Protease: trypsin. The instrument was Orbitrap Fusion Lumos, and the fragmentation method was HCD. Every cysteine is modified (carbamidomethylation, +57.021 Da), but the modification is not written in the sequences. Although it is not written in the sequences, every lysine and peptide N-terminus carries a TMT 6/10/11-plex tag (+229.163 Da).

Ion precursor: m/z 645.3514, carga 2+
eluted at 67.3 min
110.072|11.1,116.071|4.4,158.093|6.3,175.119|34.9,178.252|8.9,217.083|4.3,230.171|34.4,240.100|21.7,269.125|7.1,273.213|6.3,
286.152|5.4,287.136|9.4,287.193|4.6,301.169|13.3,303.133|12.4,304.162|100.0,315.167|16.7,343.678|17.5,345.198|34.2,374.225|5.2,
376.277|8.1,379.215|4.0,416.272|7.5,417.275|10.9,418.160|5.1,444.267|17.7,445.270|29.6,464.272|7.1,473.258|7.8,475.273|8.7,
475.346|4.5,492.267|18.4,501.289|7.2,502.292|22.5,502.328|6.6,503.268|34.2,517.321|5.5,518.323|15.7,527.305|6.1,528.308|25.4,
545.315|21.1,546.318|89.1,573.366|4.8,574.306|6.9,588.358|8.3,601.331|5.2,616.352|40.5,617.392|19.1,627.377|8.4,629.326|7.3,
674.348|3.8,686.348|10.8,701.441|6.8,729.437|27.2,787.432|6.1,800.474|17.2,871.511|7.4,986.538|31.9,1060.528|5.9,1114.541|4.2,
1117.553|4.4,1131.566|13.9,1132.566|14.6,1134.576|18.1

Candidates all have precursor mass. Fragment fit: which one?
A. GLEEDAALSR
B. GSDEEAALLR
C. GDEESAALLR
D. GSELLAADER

D, that is, GSELLAADER.

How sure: 99%
Fragment matches: 175.119 is y1, 304.162 is y2, 674.348 is y6, 787.432 is y7, 287.193 is b1, 374.225 is b2, 503.268 is b3, 616.352 is b4, 729.437 is b5, 800.474 is b6, 871.511 is b7, 986.538 is b8, 158.093 is y1-NH3, 286.152 is y2-H2O, 287.136 is y2-NH3, 475.273 is a3, 588.358 is a4, 701.441 is a5, 230.171 is tag ion